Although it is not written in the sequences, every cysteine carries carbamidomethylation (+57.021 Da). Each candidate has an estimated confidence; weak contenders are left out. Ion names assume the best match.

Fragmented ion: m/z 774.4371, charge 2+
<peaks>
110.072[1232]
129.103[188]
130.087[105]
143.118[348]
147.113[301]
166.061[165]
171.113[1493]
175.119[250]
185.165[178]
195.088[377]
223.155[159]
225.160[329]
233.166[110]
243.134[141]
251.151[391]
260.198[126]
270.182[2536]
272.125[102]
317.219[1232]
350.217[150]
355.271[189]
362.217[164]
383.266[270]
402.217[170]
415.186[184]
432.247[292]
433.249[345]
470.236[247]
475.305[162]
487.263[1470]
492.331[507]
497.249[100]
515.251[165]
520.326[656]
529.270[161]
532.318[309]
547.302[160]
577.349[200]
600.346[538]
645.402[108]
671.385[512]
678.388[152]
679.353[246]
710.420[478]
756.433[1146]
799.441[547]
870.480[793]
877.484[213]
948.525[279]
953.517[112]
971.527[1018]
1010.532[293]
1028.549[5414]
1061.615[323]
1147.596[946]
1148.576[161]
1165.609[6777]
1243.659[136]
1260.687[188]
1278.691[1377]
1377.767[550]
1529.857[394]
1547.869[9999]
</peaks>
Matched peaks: y1 +R (175.119), y5 (487.263), y6 +L (600.346), y7 +A (671.385), y8 +Q (799.441), y9 +A (870.480), y10 +T (971.527), y11 +G (1028.549), y12 +H (1165.609), y13 +I (1278.691), y14 +V (1377.767), b2 +AV (171.113), b3 +V (270.182), b4 +I (383.266), b5 +H (520.326), b6 +G (577.349), b7 +T (678.388), b9 +AQ (877.484), b10 +A (948.525), b11 +L (1061.615), y5-NH3 (470.236), y10-H2O (953.517), y11-H2O (1010.532), y12-H2O (1147.596), y12-NH3 (1148.576), y13-H2O (1260.687), a2 (143.118), a4 (355.271), a5 (492.331), p (1547.869), HG internal (195.088), IH-CO internal (223.155), IH internal (251.151), VIH internal (350.217), immonium H (110.072)
Peptide: AVVIHGTAQALPTGGR (confidence 0.99)
Modifications: none | Formula: C67H114N22O20 | Theoretical neutral mass: 1546.8580 Da | Error: +1.1 ppm | Bond coverage: 11 of 15 | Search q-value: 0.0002 | Taxon: Streptomyces rimosus | Stretches of unproven order: A1-V2, P12-G15

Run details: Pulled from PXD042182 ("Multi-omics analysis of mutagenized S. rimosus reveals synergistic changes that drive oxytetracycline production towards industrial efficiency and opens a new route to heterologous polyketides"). In terms of species, the sample is from Streptomyces rimosus subsp. rimosus. Recorded for this sample: material: cells. Digestion protease: trypsin. Mass spectrometer used: Q Exactive HF. Note that fragments of known charge are reported as if singly charged.